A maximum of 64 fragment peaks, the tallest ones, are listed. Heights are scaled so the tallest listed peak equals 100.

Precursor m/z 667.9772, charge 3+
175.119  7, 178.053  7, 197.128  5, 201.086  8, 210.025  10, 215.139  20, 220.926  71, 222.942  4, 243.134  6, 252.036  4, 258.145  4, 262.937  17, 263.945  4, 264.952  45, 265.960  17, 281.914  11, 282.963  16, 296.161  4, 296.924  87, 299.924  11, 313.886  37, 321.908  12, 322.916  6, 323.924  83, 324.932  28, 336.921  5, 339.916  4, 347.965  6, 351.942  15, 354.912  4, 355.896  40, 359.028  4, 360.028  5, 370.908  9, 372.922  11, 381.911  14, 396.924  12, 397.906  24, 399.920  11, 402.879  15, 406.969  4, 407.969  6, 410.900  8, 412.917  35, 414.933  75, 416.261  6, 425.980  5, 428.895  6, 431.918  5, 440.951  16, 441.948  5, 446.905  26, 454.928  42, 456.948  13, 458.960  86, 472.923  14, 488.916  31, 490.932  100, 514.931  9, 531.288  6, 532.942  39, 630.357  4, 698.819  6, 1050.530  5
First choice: ELAEYC[Carbamidomethyl]GEGPEHVDAVAR
Confidence: 0.60
Other possibilities: none
Precursor neutral mass: 2000.910 Da
Interpreted peaks: 175.119 is y1; 215.139 is a2; 243.134 is b2; 296.161 is b3-H2O; 416.261 is y4; 531.288 is y5; 630.357 is y6; 698.819 is y13++; 1050.530 is y10

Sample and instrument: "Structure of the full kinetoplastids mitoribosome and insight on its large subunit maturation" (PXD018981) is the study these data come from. Species listed for the study: Leishmania tarentolae and Trypanosoma cruzi cruzi. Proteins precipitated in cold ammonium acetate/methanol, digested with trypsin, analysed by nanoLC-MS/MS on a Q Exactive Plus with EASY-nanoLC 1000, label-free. The proteins had been digested by trypsin. The technique used to fragment the peptides was HCD.